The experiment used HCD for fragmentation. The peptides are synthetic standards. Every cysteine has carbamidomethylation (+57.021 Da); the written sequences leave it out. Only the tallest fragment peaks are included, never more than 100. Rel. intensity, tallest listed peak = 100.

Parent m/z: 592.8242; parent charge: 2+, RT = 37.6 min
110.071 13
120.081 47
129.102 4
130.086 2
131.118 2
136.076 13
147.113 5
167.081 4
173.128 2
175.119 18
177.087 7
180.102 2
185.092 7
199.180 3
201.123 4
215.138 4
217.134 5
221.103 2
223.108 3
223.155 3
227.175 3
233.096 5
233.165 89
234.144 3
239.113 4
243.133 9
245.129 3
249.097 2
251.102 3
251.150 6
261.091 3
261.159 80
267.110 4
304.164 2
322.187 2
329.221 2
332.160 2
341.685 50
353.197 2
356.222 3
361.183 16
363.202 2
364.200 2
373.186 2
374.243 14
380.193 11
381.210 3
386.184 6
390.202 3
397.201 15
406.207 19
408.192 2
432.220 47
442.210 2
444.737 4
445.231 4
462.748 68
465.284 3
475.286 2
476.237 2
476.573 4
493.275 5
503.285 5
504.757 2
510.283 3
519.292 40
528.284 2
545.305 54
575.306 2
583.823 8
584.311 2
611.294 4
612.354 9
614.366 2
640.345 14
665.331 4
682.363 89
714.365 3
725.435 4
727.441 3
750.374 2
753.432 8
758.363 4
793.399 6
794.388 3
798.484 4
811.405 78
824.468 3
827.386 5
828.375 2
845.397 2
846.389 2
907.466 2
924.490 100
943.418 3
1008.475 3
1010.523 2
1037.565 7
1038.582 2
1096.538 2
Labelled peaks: y1 +R at 175.119; y2 +E at 304.164; y3 +G at 361.183; y4 +A at 432.220; y5 +L at 545.305; y6 +H at 682.363; y6(2+) at 341.685; y7 +E at 811.405; y7(2+) at 406.207; y8 +L at 924.490; y8(2+) at 462.748; y9 +L at 1037.565; y9(2+) at 519.292; b2 +FL at 261.159; b3 +L at 374.243; b4 +E at 503.285; b5 +H at 640.345; b6 +L at 753.432; b7 +A at 824.468; b9 +GE at 1010.523; y6-NH3 at 665.331; y7-H2O at 793.399; y7-H2O(2+) at 397.201; y8-NH3 at 907.466; y9-H2O(2+) at 510.283; a2 at 233.165; a5 at 612.354; a6 at 725.435; precursor-H2O(2+) at 583.823; precursor-NH3(2+) at 584.311; LL-CO internal at 199.180; LE-CO internal at 215.138; HL-CO internal at 223.155; LL internal at 227.175; EH-CO internal at 239.113; LE internal at 243.133; EH-H2O internal at 249.097; HL internal at 251.150; EH internal at 267.110; HLA internal at 322.187; LEH internal at 380.193; LLEH internal at 493.275; imm. H at 110.071; imm. F at 120.081
Sequences that fit:
1) FLLEHLAGER (0.99)
Mods: none | Explained intensity: 84% | Backbone bonds with an ion: 9 of 9 | Stretches of unproven order: none